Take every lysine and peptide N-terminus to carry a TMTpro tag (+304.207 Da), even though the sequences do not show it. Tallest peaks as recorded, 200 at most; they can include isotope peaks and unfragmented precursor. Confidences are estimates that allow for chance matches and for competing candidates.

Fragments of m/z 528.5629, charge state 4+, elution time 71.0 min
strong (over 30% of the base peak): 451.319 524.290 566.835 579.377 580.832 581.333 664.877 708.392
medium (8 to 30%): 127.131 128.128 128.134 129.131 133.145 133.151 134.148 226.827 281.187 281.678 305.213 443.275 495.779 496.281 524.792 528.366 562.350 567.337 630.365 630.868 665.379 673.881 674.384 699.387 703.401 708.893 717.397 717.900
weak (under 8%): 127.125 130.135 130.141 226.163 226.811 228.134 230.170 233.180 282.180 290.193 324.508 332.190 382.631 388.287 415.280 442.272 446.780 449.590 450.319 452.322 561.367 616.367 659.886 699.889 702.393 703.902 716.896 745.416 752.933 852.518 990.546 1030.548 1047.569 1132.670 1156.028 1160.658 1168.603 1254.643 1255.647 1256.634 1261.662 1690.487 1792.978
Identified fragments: y1 +K = 451.319, y1²⁺ = 226.163, y2 +Q = 579.377, y2²⁺ = 290.193, b3²⁺ +SDR = 332.190, b6 +VLD = 990.546, b6²⁺ = 495.779, b7 +G = 1047.569, b7²⁺ = 524.290, b8 +I = 1160.658, b8²⁺ = 580.832, b9²⁺ +V = 630.365, b10²⁺ +S = 673.881, b11²⁺ +S = 717.397, y2-H2O = 561.367, y2-NH3 = 562.350, y2-NH3²⁺ = 281.678, b4-NH3 = 745.416, b7-NH3 = 1030.548, b10-H2O²⁺ = 664.877, b11-H2O²⁺ = 708.392, VQ internal = 228.134, whole tag = 305.213, tag reporter = 127.125, tag reporter = 127.131, tag reporter = 128.128, tag reporter = 128.134, tag reporter = 129.131, tag reporter = 130.135, tag reporter = 130.141, tag reporter = 133.145, tag reporter = 133.151, tag reporter = 134.148, y2-NH3²⁺+i = 282.180, y1+i = 452.322, b6²⁺+i = 496.281, b7²⁺+i = 524.792, b8²⁺+i = 581.333, b9²⁺+i = 630.868, b10-H2O²⁺+i = 665.379, b10²⁺+i = 674.384, b11-H2O²⁺+i = 708.893, b11²⁺+i = 717.900
Ranking:
1. SDRVLDGIVSSVQK (prob. 0.99)
Modifications: only the fixed ones; Share of listed intensity explained: 76%; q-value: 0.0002

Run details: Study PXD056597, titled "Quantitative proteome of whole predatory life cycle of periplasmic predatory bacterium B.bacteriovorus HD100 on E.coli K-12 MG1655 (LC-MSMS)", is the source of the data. Source organism: Bdellovibrio bacteriovorus HD100. The sample: strain: HD100 and K-12 MG1655; material: cell pellet; genotype: wild type; medium: Ca/HEPES buffer. Cleavage enzyme: trypsin. The data come from Orbitrap Fusion Lumos.